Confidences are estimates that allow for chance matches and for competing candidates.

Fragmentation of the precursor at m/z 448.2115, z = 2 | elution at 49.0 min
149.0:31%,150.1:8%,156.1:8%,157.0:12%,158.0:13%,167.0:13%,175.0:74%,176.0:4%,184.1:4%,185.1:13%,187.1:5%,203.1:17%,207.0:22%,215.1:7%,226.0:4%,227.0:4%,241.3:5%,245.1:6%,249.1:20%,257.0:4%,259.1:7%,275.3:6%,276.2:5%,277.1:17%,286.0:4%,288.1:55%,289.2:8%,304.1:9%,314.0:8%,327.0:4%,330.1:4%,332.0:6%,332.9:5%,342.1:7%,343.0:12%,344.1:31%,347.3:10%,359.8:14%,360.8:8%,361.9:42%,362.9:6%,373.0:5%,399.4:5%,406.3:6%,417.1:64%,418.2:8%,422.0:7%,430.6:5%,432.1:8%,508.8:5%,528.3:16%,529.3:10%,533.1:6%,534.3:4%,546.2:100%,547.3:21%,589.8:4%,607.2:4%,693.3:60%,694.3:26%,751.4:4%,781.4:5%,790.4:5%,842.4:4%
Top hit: DSFEELR, 99%
Mods: none
Chemical formula: C38H58N10O15
Matched intensity: 52%
Bonds covered: 4 of 6
Protein's organism: Filifactor alocis
Order not shown by the fragments: D1-S2, L6-R7
Matched peaks:
288.1	y2
417.1	y3
546.2	y4
693.3	y5
347.3	y5^2
203.1	b2
157.0	y1-18
158.0	y1-17
185.1	b2-18
332.0	b3-18
175.0	a2 or y1
418.2	y3 M+1
547.3	y4 M+1
694.3	y5 M+1

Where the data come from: The material is from Filifactor alocis. The study compares the whole proteomes of a Filifactor alocis reference strain and nine clinical oral isolates by label-free quantification, in triplicate cultures per strain. Strains carrying the RTX toxin gene ftxA are compared with strains lacking it. Sample details: material: cells; medium: fastidious anaerobe agar; time: 3 days; extract: tryptic digest (PreOmics iST). Enzyme used for proteolysis: trypsin. Instrument used: Orbitrap Fusion. Fragmentation used: HCD. Fragment m/z values are accurate only to about 0.5.